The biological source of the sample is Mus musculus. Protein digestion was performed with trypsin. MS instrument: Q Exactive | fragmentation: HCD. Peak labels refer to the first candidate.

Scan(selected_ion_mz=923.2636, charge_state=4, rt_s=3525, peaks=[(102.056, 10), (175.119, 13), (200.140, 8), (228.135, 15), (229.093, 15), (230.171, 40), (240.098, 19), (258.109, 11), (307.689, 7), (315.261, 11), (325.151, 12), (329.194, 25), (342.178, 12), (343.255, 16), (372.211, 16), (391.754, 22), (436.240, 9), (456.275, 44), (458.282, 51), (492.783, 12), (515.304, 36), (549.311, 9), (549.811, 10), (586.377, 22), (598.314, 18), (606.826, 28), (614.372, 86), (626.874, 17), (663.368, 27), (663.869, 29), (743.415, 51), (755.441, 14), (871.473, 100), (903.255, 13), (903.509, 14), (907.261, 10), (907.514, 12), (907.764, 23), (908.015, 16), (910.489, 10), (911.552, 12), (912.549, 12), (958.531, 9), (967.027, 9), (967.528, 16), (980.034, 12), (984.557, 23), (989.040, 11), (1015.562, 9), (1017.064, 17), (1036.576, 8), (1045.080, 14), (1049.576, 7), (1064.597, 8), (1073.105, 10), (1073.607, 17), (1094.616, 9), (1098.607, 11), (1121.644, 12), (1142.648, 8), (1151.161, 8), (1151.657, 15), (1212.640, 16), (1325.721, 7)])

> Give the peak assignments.
871.47 = b6; 614.37 = b4; 458.28 = b2; 743.42 = b5; 456.28 = y8^2; 230.17 = whole tag; 515.30 = b3; 329.19 = y3; 907.76 = parent-CH4SO^4 2nd isotope; 984.56 = b7; 586.38 = a4; 391.75 = y7^2; 240.10 = EQ-H2O internal; 626.87 = y11^2; 1212.64 = b9; 967.53 = b7-NH3; 343.26 = b1; 908.02 = parent-CH4SO^4 3rd isotope; 228.14 = LN internal; 229.09 = NN internal; 175.12 = y1; 1121.64 = y10-H2O; 912.55 = y8 isotope; 907.51 = parent-CH4SO^4 isotope; 342.18 = LNN internal; 911.55 = y8; 315.26 = a1; 258.11 = EQ internal; 1098.61 = b8; 102.06 = imm. E; 907.26 = parent-CH4SO^4; 200.14 = LN-CO internal; 1325.72 = b10

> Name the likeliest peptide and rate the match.
* [TMT6plex]-IDGVEQLNNILVIGM[Oxidation]TNRPDLIDEALLRPGR	0.99

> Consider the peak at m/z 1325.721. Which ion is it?
m/z: 1325.721 | Ion: b10 | Description: the first 10 residues (IDGVEQLNNI), charge 1+

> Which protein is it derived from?
Vesicle-fusing ATPase (Nsf, P46460), residues 358 to 388.

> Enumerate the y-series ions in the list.
y1, y3, y7, y8 and y11.

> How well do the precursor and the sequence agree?
Theoretical m/z = 923.2607, thus error = +3.1 ppm.